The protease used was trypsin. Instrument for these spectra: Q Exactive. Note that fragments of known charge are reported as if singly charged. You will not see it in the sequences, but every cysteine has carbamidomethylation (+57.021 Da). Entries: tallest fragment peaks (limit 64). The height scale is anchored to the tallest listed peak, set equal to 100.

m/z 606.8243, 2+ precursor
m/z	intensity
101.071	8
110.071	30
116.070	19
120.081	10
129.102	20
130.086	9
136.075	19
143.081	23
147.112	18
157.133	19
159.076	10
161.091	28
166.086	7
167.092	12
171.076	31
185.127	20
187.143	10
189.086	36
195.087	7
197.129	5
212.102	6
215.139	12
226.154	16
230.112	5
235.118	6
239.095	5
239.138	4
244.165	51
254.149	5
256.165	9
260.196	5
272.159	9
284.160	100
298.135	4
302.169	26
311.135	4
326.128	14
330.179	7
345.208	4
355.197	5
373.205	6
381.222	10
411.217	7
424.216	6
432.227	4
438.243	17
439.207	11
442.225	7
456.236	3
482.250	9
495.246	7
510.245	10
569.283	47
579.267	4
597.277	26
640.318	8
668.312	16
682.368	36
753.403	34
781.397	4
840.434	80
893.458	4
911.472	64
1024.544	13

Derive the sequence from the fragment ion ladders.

Given a precursor m/z of 606.8243 and a charge of 2+, the neutral mass equals 1211.634 Da.

y fragments, read from the C-terminus, starting with one water and one proton (19.018):
y1 147.112: +128.094 = K
y2 244.165: +97.053 = P
y3 381.222: +137.057 = H
y4 438.243: +57.021 = G
y5 569.283: +131.040 = M
y6 682.368: +113.085 = L/I
y7 753.403: +71.035 = A
y8 840.434: +87.031 = S
y9 911.472: +71.038 = A
Remainder from the last y ion to MH+: 301.17 = residues left unassigned

b ions: N-terminus first, starting mass one proton (1.007):
b2 189.086: +188.079 = a gap that fits G + M, or S + T (order open)
b3 302.169: +113.083 = L/I
b4 373.205: +71.036 = A

From these steps alone: <188.079>LASALMGHPK. Read L as L or I.

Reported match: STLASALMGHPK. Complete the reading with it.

Gap 188.079 -> ST (188.080)
Calculated mass 1211.633 Da; observed 1211.634 Da.

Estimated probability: 99%
Fragment annotation: y1 = 147.11 | y2 = 244.17 | y3 = 381.22 | y4 = 438.24 | y5 = 569.28 | y6 = 682.37 | y7 = 753.40 | y8 = 840.43 | y9 = 911.47 | y9++ = 456.24 | b2 = 189.09 | b3 = 302.17 | b4 = 373.21 | y1-H2O = 129.10 | y1-NH3 = 130.09 | y2-H2O = 226.15 | y9-H2O = 893.46 | b2-H2O = 171.08 | b3-H2O = 284.16 | b4-H2O = 355.20 | b5-H2O = 442.23 | a2 = 161.09 | a4 = 345.21 | int. LA-CO = 157.13 | int. AS = 159.08 | int. GH-CO = 167.09 | int. LA = 185.13 | int. TL-CO = 187.14 | int. GH = 195.09 | int. TL-H2O = 197.13 | int. ASA-H2O = 212.10 | int. TL = 215.14 | int. ASA = 230.11 | int. HP = 235.12 | int. LAS-H2O = 254.15 | int. LAS = 272.16 | int. MGH = 326.13 | int. LMGH = 439.21 | imm. H = 110.07